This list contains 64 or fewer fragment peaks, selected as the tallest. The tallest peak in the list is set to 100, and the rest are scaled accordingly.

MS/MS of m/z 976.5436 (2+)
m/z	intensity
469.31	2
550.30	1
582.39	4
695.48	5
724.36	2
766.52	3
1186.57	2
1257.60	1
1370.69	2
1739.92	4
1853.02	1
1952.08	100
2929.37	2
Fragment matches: y6 at 550.30; y8 +SS at 724.36; y12 at 1186.57; y13 +A at 1257.60; y14 +L at 1370.69; y17 +KQI at 1739.92; y18 +L at 1853.02; b4 at 469.31; b5 +I at 582.39; b6 +L at 695.48; b7 +A at 766.52; parent at 1952.08
Assignment: VLKQILASDLFSSAAFGGK
Posterior probability: 90%
Molecular formula: C90H146N22O26; Theoretical neutral mass: 1951.0779 Da; Precursor error: -2.7 ppm; Matched intensity: 98%; Bond coverage: 8 of 18; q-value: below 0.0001; Measured neutral mass: 1951.073 Da; Order taken from the database: K3-Q4, S8-F11, A14-K19

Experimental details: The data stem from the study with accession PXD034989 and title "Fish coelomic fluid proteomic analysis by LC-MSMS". Enzymatic digestion was performed using trypsin. Data acquired on timsTOF Pro.